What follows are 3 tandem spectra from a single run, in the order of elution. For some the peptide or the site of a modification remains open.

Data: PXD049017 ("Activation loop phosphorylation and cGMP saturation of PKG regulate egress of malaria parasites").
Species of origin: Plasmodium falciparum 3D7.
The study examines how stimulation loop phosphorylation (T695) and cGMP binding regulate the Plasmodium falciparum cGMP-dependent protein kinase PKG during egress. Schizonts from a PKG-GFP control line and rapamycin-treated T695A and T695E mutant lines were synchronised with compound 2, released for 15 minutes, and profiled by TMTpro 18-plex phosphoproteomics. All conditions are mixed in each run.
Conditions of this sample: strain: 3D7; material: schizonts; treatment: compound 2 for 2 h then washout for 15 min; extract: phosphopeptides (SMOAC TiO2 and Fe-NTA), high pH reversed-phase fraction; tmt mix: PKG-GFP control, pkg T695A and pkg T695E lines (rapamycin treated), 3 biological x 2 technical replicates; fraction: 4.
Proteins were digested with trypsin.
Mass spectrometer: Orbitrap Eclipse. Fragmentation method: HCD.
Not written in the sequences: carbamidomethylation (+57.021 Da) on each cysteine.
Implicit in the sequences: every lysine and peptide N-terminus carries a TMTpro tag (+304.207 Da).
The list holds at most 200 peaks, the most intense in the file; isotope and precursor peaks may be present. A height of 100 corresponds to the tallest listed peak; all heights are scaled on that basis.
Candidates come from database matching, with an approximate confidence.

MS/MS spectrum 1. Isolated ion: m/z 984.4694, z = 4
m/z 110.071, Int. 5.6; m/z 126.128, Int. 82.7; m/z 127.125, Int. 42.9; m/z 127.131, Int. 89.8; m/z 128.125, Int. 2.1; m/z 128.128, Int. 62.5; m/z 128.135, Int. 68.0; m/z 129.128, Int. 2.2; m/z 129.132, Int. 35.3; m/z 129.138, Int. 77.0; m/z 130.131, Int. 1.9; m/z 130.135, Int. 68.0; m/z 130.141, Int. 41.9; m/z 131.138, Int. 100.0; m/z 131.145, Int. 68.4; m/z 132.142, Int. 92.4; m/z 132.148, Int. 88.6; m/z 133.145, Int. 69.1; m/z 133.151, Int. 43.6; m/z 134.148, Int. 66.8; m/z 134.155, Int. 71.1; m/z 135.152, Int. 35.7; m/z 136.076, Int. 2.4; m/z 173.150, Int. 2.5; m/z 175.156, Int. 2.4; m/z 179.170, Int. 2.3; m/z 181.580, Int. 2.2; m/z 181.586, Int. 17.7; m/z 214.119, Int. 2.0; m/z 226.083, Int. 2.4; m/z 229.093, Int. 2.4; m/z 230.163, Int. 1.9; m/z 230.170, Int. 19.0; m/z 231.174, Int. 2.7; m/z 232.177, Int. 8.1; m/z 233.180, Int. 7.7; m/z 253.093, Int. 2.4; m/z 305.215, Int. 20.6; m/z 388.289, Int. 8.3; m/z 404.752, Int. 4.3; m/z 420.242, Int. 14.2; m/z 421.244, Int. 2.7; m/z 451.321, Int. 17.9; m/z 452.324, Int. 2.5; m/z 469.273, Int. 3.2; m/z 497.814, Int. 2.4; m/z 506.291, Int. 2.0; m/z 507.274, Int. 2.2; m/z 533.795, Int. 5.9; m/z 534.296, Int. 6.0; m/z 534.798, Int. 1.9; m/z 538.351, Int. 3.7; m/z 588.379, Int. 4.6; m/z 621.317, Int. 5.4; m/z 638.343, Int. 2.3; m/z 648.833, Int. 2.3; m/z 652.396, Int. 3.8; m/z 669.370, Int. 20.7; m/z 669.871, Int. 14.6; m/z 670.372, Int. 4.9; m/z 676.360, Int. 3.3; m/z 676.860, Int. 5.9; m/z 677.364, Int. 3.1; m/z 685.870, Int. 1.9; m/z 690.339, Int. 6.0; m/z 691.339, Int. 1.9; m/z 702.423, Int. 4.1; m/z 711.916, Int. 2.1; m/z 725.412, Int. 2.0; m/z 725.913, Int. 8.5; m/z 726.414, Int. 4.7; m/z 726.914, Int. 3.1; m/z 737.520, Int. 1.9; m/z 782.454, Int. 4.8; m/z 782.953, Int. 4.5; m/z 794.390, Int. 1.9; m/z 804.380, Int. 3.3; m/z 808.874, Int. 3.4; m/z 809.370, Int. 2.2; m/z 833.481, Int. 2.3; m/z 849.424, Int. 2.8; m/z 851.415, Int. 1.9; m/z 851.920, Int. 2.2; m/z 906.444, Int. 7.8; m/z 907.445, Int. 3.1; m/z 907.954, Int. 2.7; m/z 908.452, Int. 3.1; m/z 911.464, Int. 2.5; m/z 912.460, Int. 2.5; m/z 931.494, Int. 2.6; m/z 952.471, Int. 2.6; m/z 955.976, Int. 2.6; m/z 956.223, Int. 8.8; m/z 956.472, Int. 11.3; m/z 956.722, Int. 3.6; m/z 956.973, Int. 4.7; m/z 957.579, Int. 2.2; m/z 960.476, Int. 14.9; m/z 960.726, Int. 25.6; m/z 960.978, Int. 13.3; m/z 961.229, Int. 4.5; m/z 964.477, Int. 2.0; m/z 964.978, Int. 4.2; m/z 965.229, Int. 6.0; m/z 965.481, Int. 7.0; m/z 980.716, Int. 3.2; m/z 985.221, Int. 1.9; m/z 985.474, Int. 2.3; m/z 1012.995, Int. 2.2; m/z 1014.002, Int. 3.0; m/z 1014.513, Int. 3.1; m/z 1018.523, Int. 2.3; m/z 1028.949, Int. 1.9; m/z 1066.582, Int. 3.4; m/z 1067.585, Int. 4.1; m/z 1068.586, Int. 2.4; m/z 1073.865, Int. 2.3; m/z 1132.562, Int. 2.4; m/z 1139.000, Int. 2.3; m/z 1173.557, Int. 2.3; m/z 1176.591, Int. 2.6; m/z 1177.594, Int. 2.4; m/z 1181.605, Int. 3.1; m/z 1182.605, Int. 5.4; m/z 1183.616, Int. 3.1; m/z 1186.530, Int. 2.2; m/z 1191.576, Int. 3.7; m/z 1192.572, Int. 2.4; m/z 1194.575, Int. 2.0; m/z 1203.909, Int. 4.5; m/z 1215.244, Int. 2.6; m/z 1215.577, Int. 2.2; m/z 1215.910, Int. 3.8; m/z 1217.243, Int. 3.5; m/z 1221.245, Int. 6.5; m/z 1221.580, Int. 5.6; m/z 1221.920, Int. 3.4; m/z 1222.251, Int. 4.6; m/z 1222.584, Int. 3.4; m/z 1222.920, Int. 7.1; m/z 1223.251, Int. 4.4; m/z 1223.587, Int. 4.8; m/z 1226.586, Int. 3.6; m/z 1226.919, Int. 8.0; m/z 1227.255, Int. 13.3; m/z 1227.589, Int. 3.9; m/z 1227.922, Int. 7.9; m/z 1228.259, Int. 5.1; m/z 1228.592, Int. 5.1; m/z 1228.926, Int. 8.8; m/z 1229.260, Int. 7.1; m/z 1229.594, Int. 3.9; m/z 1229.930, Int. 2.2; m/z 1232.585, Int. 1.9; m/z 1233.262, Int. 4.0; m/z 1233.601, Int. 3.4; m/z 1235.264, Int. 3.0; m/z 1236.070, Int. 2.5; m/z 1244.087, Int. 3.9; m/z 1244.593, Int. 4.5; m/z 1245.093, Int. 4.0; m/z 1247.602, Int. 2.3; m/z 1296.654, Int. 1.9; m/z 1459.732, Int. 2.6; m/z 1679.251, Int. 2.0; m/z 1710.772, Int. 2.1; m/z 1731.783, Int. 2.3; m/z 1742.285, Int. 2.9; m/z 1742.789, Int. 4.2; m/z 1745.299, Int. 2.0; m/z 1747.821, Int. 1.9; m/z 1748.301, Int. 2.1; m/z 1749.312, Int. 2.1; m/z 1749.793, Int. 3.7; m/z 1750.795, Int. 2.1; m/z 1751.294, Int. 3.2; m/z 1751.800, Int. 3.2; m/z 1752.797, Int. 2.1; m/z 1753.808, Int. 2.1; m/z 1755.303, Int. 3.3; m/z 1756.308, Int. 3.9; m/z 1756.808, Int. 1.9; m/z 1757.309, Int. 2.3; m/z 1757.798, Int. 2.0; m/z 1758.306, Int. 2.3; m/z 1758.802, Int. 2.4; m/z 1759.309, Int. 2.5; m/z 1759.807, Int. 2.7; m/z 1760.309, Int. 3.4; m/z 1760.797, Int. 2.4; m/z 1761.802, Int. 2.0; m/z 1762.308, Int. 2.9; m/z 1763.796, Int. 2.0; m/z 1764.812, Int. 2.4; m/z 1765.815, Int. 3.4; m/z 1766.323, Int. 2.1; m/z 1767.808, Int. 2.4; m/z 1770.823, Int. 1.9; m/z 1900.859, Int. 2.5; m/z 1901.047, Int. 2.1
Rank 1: DSNS(+79.97)NKDSEENVNLNQYNDEERNSK
Match probability: 0.90
Not ruled out: DSNSNKDS(+79.97)EENVNLNQYNDEERNSK 0.10
The site of the modification is ambiguous.
Modifications: phosphorylation on S4 | Theoretical neutral mass: 3933.8436 Da | Explained intensity: 68% | Source protein: Kelch domain-containing protein, putative (PF3D7_1468100, Q8IKF6) | Location: 1894-1918 | Protein's organism: Plasmodium falciparum
Peak assignments for the leading candidate: 126.128 = reporter ion, 127.125 = reporter ion, 127.131 = reporter ion, 128.125 = reporter ion, 128.128 = reporter ion, 128.135 = reporter ion, 129.128 = reporter ion, 129.132 = reporter ion, 129.138 = reporter ion, 130.131 = reporter ion, 130.135 = reporter ion, 130.141 = reporter ion, 131.138 = reporter ion, 131.145 = reporter ion, 132.142 = reporter ion, 132.148 = reporter ion, 133.145 = reporter ion, 133.151 = reporter ion, 134.148 = reporter ion, 134.155 = reporter ion, 135.152 = reporter ion, 136.076 = imm Y, 305.215 = intact tag, 404.752 = y4²⁺, 420.242 = b1, 421.244 = b1 iso1, 451.321 = y1, 452.324 = y1 iso1, 469.273 = y5²⁺, 507.274 = b2, 533.795 = y6²⁺, 534.296 = y6²⁺ iso1, 534.798 = y6²⁺ iso2, 538.351 = y2, 621.317 = b3, 652.396 = y3, 676.360 = b7-H3PO4²⁺, 690.339 = b4-H3PO4, 691.339 = b4-H3PO4 iso1, 804.380 = b5-H3PO4, 964.477 = y13²⁺, 964.978 = y13²⁺ iso1, 965.481 = y13²⁺ iso2, 1014.002 = y14²⁺, 1014.513 = y14²⁺ iso1, 1066.582 = y6, 1067.585 = y6 iso1, 1068.586 = y6 iso2, 1181.605 = y7

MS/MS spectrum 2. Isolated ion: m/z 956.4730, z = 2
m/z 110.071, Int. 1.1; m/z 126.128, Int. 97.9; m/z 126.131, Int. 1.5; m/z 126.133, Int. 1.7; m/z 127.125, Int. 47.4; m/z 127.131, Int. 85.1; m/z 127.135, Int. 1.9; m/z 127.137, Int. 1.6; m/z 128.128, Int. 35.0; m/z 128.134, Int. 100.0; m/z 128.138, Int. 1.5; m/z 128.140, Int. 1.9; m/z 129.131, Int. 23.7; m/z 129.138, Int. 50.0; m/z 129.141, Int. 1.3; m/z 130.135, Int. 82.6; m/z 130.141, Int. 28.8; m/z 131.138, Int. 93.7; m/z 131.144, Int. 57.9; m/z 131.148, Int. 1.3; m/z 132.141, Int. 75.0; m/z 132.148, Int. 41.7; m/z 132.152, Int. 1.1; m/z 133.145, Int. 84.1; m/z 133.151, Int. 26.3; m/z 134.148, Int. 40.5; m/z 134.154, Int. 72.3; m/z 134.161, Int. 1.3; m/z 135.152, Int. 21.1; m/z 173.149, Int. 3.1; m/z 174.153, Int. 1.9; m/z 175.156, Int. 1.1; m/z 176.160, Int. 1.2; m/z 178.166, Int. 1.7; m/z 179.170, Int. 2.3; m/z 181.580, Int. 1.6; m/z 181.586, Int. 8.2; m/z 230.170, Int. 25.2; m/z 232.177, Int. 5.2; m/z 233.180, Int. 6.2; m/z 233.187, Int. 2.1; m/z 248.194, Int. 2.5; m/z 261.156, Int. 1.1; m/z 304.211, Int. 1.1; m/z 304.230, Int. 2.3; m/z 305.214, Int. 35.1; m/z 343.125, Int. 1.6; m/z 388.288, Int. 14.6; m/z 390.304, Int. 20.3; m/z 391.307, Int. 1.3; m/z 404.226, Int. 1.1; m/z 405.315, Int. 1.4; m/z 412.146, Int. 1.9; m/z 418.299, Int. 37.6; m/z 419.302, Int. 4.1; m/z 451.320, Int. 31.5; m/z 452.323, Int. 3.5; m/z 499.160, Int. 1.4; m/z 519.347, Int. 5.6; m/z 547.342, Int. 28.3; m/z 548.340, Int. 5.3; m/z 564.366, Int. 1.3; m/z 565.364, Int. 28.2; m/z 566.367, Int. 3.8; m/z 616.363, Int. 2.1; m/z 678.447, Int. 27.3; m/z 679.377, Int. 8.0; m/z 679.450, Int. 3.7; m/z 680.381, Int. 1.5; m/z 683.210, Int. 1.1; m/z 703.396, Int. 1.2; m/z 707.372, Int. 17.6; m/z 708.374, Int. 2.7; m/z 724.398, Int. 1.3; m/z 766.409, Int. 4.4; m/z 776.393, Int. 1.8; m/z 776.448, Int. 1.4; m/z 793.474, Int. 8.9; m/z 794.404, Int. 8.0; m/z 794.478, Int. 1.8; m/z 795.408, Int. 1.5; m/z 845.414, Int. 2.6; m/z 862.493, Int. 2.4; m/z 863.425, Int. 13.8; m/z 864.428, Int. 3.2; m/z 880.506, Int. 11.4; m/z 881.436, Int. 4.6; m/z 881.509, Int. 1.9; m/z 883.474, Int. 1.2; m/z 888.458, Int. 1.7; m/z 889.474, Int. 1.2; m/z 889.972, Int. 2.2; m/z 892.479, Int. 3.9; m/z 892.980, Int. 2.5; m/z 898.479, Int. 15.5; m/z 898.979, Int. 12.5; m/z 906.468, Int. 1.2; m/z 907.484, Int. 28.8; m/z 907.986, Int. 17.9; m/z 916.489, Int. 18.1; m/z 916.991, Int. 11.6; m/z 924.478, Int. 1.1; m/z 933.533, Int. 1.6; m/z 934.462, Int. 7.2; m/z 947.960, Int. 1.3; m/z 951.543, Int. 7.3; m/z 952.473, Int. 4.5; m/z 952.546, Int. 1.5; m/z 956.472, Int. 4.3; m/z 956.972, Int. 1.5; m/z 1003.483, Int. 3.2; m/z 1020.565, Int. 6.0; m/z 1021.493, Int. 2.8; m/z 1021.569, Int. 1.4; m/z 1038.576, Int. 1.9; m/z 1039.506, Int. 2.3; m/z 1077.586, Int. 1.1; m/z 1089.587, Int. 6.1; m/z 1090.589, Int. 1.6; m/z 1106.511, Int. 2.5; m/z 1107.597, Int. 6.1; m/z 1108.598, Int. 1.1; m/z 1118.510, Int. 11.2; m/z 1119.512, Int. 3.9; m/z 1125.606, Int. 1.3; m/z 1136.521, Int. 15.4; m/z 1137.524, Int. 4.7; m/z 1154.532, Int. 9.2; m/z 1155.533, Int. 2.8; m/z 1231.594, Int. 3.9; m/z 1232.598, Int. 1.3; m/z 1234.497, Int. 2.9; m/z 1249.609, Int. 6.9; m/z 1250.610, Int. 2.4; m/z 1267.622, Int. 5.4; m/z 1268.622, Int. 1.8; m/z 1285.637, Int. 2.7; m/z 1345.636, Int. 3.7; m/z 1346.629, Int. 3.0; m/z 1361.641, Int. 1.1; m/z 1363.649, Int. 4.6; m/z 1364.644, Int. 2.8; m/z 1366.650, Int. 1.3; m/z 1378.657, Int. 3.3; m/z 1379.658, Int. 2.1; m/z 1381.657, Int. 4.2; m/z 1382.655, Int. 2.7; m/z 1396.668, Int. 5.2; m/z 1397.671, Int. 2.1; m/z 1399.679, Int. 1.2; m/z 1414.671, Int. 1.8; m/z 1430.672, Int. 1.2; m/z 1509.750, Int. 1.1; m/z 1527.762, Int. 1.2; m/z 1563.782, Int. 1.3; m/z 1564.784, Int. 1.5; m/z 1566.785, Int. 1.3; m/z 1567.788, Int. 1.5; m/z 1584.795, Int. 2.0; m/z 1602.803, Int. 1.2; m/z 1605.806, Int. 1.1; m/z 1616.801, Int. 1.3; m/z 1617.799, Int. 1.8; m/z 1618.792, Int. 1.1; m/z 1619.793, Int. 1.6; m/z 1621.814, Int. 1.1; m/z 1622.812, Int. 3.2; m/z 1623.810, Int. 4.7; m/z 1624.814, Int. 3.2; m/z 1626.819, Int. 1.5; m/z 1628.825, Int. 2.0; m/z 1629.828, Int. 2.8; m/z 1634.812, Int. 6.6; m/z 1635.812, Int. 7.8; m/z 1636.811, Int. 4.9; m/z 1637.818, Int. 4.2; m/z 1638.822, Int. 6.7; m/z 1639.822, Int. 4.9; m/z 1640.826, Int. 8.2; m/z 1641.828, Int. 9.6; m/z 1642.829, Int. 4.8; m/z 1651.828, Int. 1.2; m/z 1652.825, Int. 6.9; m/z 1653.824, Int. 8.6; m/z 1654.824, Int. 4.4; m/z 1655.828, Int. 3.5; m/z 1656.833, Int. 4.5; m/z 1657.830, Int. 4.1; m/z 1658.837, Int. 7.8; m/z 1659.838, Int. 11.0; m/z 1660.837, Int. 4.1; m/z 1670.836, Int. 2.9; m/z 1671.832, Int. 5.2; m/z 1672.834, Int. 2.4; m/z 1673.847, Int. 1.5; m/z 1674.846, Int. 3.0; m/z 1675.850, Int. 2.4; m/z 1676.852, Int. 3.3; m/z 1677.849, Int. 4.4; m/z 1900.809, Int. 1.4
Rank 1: LECSSAS(+79.97)DINK
Match probability: 0.65
Not ruled out: LECSS(+79.97)ASDINK 0.35
The site of the modification is ambiguous.
Source protein: AP2 domain transcription factor, putative (PF3D7_1107800, Q8IIS4) | Location: 1035-1045 | Protein's organism: Plasmodium falciparum
Peak assignments for the leading candidate: 126.128 = reporter ion, 126.131 = reporter ion, 126.133 = reporter ion, 127.125 = reporter ion, 127.131 = reporter ion, 127.135 = reporter ion, 127.137 = reporter ion, 128.128 = reporter ion, 128.134 = reporter ion, 128.138 = reporter ion, 128.140 = reporter ion, 129.131 = reporter ion, 129.138 = reporter ion, 129.141 = reporter ion, 130.135 = reporter ion, 130.141 = reporter ion, 131.138 = reporter ion, 131.144 = reporter ion, 131.148 = reporter ion, 132.141 = reporter ion, 132.148 = reporter ion, 132.152 = reporter ion, 133.145 = reporter ion, 133.151 = reporter ion, 134.148 = reporter ion, 134.154 = reporter ion, 134.161 = reporter ion, 135.152 = reporter ion, 305.214 = intact tag, 390.304 = a1, 391.307 = a1 iso1, 418.299 = b1, 419.302 = b1 iso1, 451.320 = y1, 452.323 = y1 iso1, 519.347 = a2, 547.342 = b2, 548.340 = b2 iso1, 565.364 = y2, 566.367 = y2 iso1, 678.447 = y3, 679.377 = a3, 679.450 = y3 iso1, 680.381 = a3 iso1, 707.372 = b3, 708.374 = b3 iso1, 766.409 = a4, 776.393 = b4-H2O, 776.448 = y4-NH3, 793.474 = y4, 794.404 = b4, 794.478 = y4 iso1, 795.408 = b4 iso1, 862.493 = y5-H3PO4, 863.425 = b5-H2O, 864.428 = b5-H2O iso1, 881.436 = b5, 907.484 = precursor-H3PO4²⁺, 907.986 = precursor-H3PO4²⁺ iso1, 924.478 = a6, 933.533 = y6-H3PO4, 934.462 = b6-H2O, 947.960 = precursor-NH3²⁺, 952.473 = b6, 956.472 = precursor²⁺, 956.972 = precursor²⁺ iso1, 1020.565 = y7-H3PO4, 1021.493 = b7-H3PO4, 1021.569 = y7-H3PO4 iso1, 1107.597 = y8-H3PO4, 1108.598 = y8-H3PO4 iso1, 1136.521 = b8-H3PO4, 1137.524 = b8-H3PO4 iso1, 1234.497 = b8, 1249.609 = b9-H3PO4, 1250.610 = b9-H3PO4 iso1, 1267.622 = y9-H3PO4, 1268.622 = y9-H3PO4 iso1, 1363.649 = b10-H3PO4, 1364.644 = b10-H3PO4 iso1, 1396.668 = y10-H3PO4, 1397.671 = y10-H3PO4 iso1

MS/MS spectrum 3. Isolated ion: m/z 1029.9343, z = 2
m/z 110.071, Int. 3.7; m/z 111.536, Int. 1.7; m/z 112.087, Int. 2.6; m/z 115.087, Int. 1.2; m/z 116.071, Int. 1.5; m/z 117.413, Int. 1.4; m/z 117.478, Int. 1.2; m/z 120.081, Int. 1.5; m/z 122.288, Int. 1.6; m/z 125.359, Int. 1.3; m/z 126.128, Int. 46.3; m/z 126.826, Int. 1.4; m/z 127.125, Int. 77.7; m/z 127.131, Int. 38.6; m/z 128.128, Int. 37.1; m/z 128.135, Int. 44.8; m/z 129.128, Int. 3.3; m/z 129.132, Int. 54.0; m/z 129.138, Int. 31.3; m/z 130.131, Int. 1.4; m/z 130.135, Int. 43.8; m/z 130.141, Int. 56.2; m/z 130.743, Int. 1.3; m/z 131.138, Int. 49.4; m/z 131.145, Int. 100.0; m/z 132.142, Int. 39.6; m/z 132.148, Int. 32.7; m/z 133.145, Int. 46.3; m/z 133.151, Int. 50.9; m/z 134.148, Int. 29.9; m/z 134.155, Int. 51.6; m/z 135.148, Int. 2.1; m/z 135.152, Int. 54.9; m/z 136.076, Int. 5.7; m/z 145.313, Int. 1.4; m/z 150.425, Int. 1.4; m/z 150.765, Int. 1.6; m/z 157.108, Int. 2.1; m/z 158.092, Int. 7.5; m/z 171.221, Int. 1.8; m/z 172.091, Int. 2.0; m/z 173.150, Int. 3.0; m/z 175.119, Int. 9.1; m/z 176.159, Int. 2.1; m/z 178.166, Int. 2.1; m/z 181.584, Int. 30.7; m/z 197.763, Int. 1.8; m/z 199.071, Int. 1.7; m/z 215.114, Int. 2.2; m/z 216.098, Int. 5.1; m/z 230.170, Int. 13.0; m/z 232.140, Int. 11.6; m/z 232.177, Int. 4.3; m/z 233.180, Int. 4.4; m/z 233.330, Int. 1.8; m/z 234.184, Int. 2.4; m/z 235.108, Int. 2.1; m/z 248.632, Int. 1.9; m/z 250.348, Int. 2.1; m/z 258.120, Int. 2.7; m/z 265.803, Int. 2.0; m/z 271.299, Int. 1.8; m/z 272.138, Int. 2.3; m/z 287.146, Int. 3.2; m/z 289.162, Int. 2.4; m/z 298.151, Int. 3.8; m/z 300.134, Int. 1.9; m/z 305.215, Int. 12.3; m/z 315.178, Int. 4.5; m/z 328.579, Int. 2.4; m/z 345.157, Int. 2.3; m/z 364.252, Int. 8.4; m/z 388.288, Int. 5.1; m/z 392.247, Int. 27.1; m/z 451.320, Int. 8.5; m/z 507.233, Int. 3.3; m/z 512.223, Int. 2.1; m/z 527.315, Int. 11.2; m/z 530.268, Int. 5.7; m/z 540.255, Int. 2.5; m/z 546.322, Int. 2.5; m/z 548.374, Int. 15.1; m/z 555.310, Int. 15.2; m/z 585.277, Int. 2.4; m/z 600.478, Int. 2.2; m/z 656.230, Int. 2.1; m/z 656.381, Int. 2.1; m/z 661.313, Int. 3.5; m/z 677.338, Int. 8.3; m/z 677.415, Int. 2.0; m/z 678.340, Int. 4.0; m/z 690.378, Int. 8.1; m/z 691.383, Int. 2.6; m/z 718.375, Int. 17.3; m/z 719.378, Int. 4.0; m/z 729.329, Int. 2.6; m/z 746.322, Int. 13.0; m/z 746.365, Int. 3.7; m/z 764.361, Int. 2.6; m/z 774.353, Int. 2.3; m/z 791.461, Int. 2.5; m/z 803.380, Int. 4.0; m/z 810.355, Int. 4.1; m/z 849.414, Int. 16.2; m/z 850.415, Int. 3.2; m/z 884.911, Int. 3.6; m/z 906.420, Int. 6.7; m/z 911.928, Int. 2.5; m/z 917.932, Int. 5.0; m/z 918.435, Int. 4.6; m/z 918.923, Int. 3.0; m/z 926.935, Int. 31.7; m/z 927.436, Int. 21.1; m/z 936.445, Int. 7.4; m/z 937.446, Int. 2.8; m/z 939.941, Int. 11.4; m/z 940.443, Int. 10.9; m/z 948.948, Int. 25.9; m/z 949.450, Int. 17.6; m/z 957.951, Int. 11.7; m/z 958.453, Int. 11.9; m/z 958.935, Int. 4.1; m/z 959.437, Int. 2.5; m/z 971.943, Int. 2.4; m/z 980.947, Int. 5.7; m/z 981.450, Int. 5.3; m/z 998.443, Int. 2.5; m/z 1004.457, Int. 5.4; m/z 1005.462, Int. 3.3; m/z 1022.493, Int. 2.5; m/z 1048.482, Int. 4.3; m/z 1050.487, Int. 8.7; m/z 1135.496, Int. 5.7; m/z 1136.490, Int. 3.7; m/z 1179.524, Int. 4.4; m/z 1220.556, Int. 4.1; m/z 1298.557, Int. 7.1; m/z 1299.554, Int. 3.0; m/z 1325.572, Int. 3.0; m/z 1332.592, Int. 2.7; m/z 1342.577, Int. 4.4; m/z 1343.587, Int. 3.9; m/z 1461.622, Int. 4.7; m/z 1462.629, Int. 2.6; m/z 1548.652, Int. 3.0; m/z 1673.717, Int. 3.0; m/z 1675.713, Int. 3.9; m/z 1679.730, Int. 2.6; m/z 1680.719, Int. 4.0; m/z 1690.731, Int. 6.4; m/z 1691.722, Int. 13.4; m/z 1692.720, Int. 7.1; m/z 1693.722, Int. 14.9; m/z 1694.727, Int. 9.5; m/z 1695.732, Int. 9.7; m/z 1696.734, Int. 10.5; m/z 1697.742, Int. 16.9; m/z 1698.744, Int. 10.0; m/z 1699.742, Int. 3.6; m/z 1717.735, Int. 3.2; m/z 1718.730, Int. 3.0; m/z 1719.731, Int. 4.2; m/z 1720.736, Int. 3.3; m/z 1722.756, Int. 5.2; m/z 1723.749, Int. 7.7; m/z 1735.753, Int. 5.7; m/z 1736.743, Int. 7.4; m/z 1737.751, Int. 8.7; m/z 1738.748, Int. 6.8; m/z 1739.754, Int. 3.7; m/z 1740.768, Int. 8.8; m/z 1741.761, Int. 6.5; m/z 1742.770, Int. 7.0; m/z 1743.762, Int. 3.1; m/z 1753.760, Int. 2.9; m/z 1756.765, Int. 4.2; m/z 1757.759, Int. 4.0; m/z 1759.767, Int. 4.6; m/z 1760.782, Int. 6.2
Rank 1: SYYMSNTSFS(+79.97)QM(+15.99)GR
Match probability: 0.50
Not ruled out: SYYMSNTS(+79.97)FSQM(+15.99)GR 0.45
The site of the modification is ambiguous.
Source protein: SNF2 helicase, putative (PF3D7_0624600, C6KT82) | Location: 1730-1743 | Protein's organism: Plasmodium falciparum
Peak assignments for the leading candidate: 112.087 = imm R-NH3, 120.081 = imm F, 126.128 = reporter ion, 127.125 = reporter ion, 127.131 = reporter ion, 128.128 = reporter ion, 128.135 = reporter ion, 129.128 = reporter ion, 129.132 = reporter ion, 129.138 = reporter ion, 130.131 = reporter ion, 130.135 = reporter ion, 130.141 = reporter ion, 131.138 = reporter ion, 131.145 = reporter ion, 132.142 = reporter ion, 132.148 = reporter ion, 133.145 = reporter ion, 133.151 = reporter ion, 134.148 = reporter ion, 134.155 = reporter ion, 135.148 = reporter ion, 135.152 = reporter ion, 136.076 = imm Y, 157.108 = y1-H2O, 158.092 = y1-NH3, 175.119 = y1, 215.114 = y2-NH3, 232.140 = y2, 305.215 = intact tag, 315.178 = y3-CH4SO, 364.252 = a1, 392.247 = b1, 507.233 = y4, 527.315 = a2, 555.310 = b2, 690.378 = a3, 691.383 = a3 iso1, 718.375 = b3, 719.378 = b3 iso1, 810.355 = y7-H3PO4, 849.414 = b4, 850.415 = b4 iso1, 936.445 = b5, 937.446 = b5 iso1, 980.947 = precursor-H3PO4²⁺, 981.450 = precursor-H3PO4²⁺ iso1, 1022.493 = a6, 1050.487 = b6, 1220.556 = b8-H2O